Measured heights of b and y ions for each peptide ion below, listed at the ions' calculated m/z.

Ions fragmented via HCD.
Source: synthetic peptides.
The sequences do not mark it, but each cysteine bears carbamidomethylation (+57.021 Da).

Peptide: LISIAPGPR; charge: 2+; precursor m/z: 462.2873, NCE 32
-----
* (213.627 | 10) <y(4)++>
* (227.175 | 130) <b(2)>
* (314.207 | 50) <b(3)>
* (426.246 | 230) <y(4)>
* (497.283 | 190) <y(5)>
* (610.367 | 90) <y(6)>
* (697.399 | 999) <y(7)>
* (810.483 | 40) <y(8)>
-----

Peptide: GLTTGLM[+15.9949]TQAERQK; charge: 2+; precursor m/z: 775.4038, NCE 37
-----
* (147.113 | 114) <y(1)>
* (171.113 | 510) <b(2)>
* (272.160 | 406) <b(3)>
* (275.171 | 42) <y(2)>
* (373.208 | 83) <b(4)>
* (430.230 | 83) <b(5)>
* (430.733 | 21) <y(7)++>
* (431.272 | 343) <y(3)>
* (504.251 | 166) <y(8)++>
* (560.315 | 239) <y(4)>
* (560.793 | 31) <y(9)++>
* (589.303 | 125) <y(10)++>
* (631.352 | 541) <y(5)>
* (639.827 | 114) <y(11)++>
* (690.349 | 146) <b(7)>
* (759.411 | 406) <y(6)>
* (860.458 | 999) <y(7)>
* (1007.494 | 427) <y(8)>
* (1120.578 | 114) <y(9)>
* (1177.599 | 333) <y(10)>
* (1278.647 | 135) <y(11)>
-----

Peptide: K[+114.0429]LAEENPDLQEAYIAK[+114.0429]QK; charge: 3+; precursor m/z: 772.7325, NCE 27
-----
* (147.113 | 70) <y(1)>
* (275.171 | 130) <y(2)>
* (351.219 | 40) <y(5)++>
* (356.229 | 180) <b(2)>
* (427.266 | 220) <b(3)>
* (432.751 | 50) <y(6)++>
* (468.269 | 30) <y(7)++>
* (506.241 | 360) <b(8)++>
* (517.309 | 400) <y(3)>
* (556.309 | 130) <b(4)>
* (562.783 | 190) <b(9)++>
* (588.346 | 929) <y(4)>
* (596.820 | 50) <y(9)++>
* (626.812 | 190) <b(10)++>
* (653.362 | 50) <y(10)++>
* (685.352 | 220) <b(5)>
* (691.333 | 350) <b(11)++>
* (701.430 | 719) <y(5)>
* (726.852 | 240) <b(12)++>
* (759.402 | 220) <y(12)++>
* (799.394 | 849) <b(6)>
* (808.384 | 60) <b(13)++>
* (816.423 | 40) <y(13)++>
* (864.494 | 999) <y(6)>
* (896.447 | 40) <b(7)>
* (935.531 | 899) <y(7)>
* (980.984 | 90) <y(16)++>
* (1011.474 | 629) <b(8)>
* (1064.573 | 749) <y(8)>
* (1124.558 | 410) <b(9)>
* (1192.632 | 300) <y(9)>
* (1252.617 | 100) <b(10)>
* (1305.716 | 110) <y(10)>
* (1381.659 | 40) <b(11)>
* (1452.697 | 50) <b(12)>
* (1517.796 | 50) <y(12)>
* (1615.760 | 30) <b(13)>
-----

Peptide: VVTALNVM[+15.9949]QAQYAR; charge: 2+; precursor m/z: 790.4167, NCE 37
-----
* (175.119 | 396) <y(1)>
* (199.144 | 999) <b(2)>
* (246.156 | 276) <y(2)>
* (300.192 | 586) <b(3)>
* (371.229 | 207) <b(4)>
* (409.219 | 362) <y(3)>
* (442.208 | 34) <y(7)++>
* (484.313 | 69) <b(5)>
* (491.742 | 52) <y(8)++>
* (537.278 | 327) <y(4)>
* (598.356 | 69) <b(6)>
* (608.315 | 482) <y(5)>
* (697.424 | 34) <b(7)>
* (736.374 | 586) <y(6)>
* (883.409 | 551) <y(7)>
* (982.477 | 258) <y(8)>
* (1096.520 | 465) <y(9)>
* (1209.604 | 155) <y(10)>
* (1280.642 | 69) <y(11)>
* (1381.689 | 103) <y(12)>
-----

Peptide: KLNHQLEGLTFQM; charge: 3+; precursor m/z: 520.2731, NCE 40
-----
* (150.058 | 999) <y(1)>
* (242.186 | 50) <b(2)>
* (247.148 | 30) <b(4)++>
* (278.117 | 80) <y(2)>
* (311.177 | 80) <b(5)++>
* (356.229 | 30) <b(3)>
* (367.719 | 80) <b(6)++>
* (432.240 | 240) <b(7)++>
* (460.751 | 719) <b(8)++>
* (493.288 | 150) <b(4)>
* (517.293 | 330) <b(9)++>
* (567.817 | 130) <b(10)++>
* (621.347 | 200) <b(5)>
* (734.431 | 140) <b(6)>
* (863.473 | 150) <b(7)>
* (920.495 | 350) <b(8)>
* (1033.579 | 150) <b(9)>
* (1134.627 | 70) <b(10)>
-----

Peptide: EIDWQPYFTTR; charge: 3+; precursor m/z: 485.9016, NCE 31
-----
* (175.119 | 180) <y(1)>
* (243.134 | 90) <b(2)>
* (276.167 | 50) <y(2)>
* (358.161 | 160) <b(3)>
* (377.214 | 330) <y(3)>
* (392.703 | 210) <y(6)++>
* (524.283 | 999) <y(4)>
* (544.240 | 120) <b(4)>
* (672.299 | 120) <b(5)>
* (687.346 | 340) <y(5)>
* (769.352 | 40) <b(6)>
* (784.399 | 789) <y(6)>
* (912.457 | 30) <y(7)>
-----

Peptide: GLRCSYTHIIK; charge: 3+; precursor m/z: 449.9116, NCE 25
-----
* (147.113 | 410) <y(1)>
* (171.113 | 30) <b(2)>
* (255.674 | 240) <y(4)++>
* (260.197 | 170) <y(2)>
* (287.642 | 50) <b(5)++>
* (306.197 | 170) <y(5)++>
* (327.214 | 30) <b(3)>
* (369.174 | 70) <b(6)++>
* (373.281 | 210) <y(3)>
* (387.729 | 40) <y(6)++>
* (419.697 | 100) <b(7)++>
* (431.245 | 50) <y(7)++>
* (487.245 | 30) <b(4)>
* (488.227 | 999) <b(8)++>
* (510.340 | 400) <y(4)>
* (511.260 | 20) <y(8)++>
* (544.769 | 959) <b(9)++>
* (574.277 | 250) <b(5)>
* (589.311 | 170) <y(9)++>
* (601.311 | 470) <b(10)++>
* (611.388 | 539) <y(5)>
* (645.853 | 10) <y(10)++>
* (737.340 | 220) <b(6)>
* (774.451 | 70) <y(6)>
* (838.388 | 180) <b(7)>
* (975.447 | 70) <b(8)>
-----

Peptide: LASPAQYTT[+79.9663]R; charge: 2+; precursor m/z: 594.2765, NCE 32
-----
* (175.119 | 230) <y(1)>
* (185.128 | 999) <b(2)>
* (272.160 | 350) <b(3)>
* (457.181 | 50) <y(3)>
* (458.700 | 470) <y(7)++>
* (502.216 | 210) <y(8)++>
* (568.309 | 30) <b(6)>
* (620.244 | 280) <y(4)>
* (748.303 | 70) <y(5)>
* (916.392 | 659) <y(7)>
* (1003.424 | 330) <y(8)>
* (1074.462 | 140) <y(9)>
-----

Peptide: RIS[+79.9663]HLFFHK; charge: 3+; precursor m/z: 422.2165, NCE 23
-----
* (147.113 | 430) <y(1)>
* (270.192 | 60) <b(2)>
* (284.172 | 160) <y(2)>
* (287.629 | 380) <b(4)++>
* (289.658 | 40) <y(4)++>
* (344.171 | 200) <b(5)++>
* (346.200 | 460) <y(5)++>
* (414.729 | 80) <y(6)++>
* (417.705 | 60) <b(6)++>
* (431.240 | 320) <y(3)>
* (498.229 | 20) <y(7)++>
* (559.768 | 140) <b(8)++>
* (574.250 | 280) <b(4)>
* (578.309 | 999) <y(4)>
* (687.334 | 60) <b(5)>
* (691.393 | 300) <y(5)>
* (834.402 | 60) <b(6)>
* (981.471 | 130) <b(7)>
-----